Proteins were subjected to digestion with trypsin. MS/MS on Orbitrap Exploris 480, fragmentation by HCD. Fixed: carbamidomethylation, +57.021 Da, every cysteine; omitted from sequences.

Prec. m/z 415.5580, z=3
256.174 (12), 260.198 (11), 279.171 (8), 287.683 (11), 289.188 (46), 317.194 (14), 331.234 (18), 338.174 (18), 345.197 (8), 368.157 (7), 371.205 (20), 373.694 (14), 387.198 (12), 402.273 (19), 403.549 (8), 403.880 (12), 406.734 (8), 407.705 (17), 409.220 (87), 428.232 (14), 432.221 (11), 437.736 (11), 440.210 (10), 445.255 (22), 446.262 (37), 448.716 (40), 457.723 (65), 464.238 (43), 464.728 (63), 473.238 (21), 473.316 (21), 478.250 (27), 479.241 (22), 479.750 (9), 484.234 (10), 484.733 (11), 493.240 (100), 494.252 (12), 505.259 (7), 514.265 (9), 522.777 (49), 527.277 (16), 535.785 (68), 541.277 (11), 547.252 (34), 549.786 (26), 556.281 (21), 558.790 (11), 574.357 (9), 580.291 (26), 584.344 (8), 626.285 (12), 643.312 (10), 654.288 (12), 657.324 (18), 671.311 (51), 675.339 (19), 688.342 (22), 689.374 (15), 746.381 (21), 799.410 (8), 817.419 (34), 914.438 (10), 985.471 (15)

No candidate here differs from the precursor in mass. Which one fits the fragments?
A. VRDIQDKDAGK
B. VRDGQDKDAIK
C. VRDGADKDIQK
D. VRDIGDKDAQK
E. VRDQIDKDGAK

The answer is B.

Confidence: 99%
What each peak is: 256.174 -> b2, 260.198 -> y2, 279.171 -> y5-NH3 2+, 287.683 -> y5 2+, 331.234 -> y3, 345.197 -> y6 2+, 371.205 -> b3, 409.220 -> y7 2+, 428.232 -> b4, 437.736 -> y8 2+, 446.262 -> y4, 448.716 -> b8-H2O 2+, 457.723 -> b8 2+, 484.234 -> b9-H2O 2+, 484.733 -> b9-NH3 2+, 493.240 -> b9 2+, 541.277 -> b10-NH3 2+, 549.786 -> b10 2+, 556.281 -> b5, 574.357 -> y5, 654.288 -> b6-NH3, 671.311 -> b6, 689.374 -> y6, 799.410 -> b7, 914.438 -> b8, 985.471 -> b9